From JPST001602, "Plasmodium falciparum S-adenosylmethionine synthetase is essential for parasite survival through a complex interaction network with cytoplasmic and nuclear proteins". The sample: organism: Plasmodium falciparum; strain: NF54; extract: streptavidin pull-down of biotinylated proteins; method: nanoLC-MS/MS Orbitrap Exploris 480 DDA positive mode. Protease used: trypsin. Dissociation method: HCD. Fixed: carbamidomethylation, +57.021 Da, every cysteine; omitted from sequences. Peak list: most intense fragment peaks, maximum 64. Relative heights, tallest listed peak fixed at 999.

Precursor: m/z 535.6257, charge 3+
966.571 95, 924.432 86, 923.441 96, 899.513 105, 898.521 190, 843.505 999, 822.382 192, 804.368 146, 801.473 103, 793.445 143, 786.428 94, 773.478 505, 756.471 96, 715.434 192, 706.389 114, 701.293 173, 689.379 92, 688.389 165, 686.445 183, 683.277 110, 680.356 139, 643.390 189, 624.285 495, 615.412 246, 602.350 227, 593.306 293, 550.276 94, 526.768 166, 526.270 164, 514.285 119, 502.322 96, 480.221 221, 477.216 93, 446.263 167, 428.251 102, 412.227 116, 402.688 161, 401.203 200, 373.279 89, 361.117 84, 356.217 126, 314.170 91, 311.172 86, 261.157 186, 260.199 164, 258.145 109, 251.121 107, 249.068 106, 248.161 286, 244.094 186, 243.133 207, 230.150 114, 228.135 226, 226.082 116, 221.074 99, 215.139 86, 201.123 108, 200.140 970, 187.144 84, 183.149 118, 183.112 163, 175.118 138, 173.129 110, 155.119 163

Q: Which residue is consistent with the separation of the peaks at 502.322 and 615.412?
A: The gap comes to 113.090. The residue that fits is leucine or isoleucine (L/I), residue mass 113.084.

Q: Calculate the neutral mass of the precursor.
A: Mass (neutral) 1603.855 Da, computed as (m/z − 1.00728) × 3.

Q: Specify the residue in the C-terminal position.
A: Lysine, written K.

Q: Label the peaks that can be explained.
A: 773.478 [y7], 615.412 [y5], 686.445 [y6], 701.293 [b6-H2O], 260.199 [y2], 230.150 [a2], 258.145 [b2], 502.322 [y4], 373.279 [y3], 187.144 [y3^2+]

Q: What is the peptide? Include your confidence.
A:
- EKCEATLSALEIIK: high

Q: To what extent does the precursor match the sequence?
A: Calculated m/z 535.6236 implies an error of +3.8 ppm.

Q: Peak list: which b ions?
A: b2.

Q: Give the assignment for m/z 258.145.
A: That peak, m/z 258.145, is b2: the first 2 residues (EK), charge 1+.

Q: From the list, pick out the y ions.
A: y2, y3, y4, y5, y6 and y7.